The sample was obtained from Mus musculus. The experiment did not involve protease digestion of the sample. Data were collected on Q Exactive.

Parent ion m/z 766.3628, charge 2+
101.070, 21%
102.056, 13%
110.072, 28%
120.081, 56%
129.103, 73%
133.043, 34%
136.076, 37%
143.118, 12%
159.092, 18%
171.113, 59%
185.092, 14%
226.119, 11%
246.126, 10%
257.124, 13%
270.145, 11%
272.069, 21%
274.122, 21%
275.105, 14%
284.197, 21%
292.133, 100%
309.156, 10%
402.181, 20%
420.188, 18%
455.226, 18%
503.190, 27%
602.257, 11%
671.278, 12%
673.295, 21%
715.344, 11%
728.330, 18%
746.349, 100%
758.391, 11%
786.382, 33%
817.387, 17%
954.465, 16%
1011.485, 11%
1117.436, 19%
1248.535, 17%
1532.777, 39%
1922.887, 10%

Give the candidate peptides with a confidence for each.
VALPSSC[+57.0215]APAGTQC[+57.0215]L
Confidence: 0.99
Other contenders: -

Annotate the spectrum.
imm Q at 101.07, imm C(cam) at 133.04, a2+ at 143.12, b2+ at 171.11, int(PS) at 185.09, int(PAG) at 226.12, y2-H2O+ at 274.12, b3+ at 284.20, y2+ at 292.13, y3-H2O+ at 402.18, y3+ at 420.19, int(PAGTQ) at 455.23, int(PSSC[+57.0215]A) at 503.19, b7+ at 715.34, y7+ at 746.35, a8+ at 758.39, b8+ at 786.38, y8+ at 817.39, b10+ at 954.47, b11+ at 1011.49, y12+ at 1248.54

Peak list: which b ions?
b2, b3, b7, b8, b10 and b11.

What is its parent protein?
Trypsin-4 (Try4, Q9R0T7), residues 126 to 140; the same sequence is also encoded elsewhere (other genes: 5).